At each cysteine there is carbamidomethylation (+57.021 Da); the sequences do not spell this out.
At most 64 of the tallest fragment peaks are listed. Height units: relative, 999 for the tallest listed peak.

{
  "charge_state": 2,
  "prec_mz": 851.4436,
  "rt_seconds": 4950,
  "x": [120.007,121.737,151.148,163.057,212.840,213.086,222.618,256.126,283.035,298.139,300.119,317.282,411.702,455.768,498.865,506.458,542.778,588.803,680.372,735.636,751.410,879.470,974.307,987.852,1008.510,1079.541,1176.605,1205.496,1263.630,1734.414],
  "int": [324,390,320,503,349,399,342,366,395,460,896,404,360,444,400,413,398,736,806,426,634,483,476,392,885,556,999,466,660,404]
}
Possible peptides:
1. LIPDSPAEQALTYQR - 0.99
Elemental formula: C75H120N20O25
Calculated monoisotopic mass: 1700.8733 Da
Error: -0.4 ppm
Bonds covered: 7 of 14
Source protein: Glutathione S-transferase rho (LOC115578778, A0A671U2H0)
Residues: 88-102
Observed mass: 1700.873 Da
Order taken from the database: L1-D4, L11-R15
Fragment assignments: y10 1176.605, int(PDS) 300.119, y8 1008.510, y5 680.372, y10 2+ 588.803, y11 1263.630, y6 751.410, y9 1079.541, y7 879.470, int(PAE) 298.139

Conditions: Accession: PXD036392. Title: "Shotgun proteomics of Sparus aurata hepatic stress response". Sampled organism(s): Sparus aurata. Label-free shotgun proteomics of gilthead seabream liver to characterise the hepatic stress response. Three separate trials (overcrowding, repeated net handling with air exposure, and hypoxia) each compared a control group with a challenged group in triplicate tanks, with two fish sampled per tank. Sample details: material: liver; trial: hypoxia; time: 48 h. enzyme=trypsin. What were the spectra measured on? Q Exactive.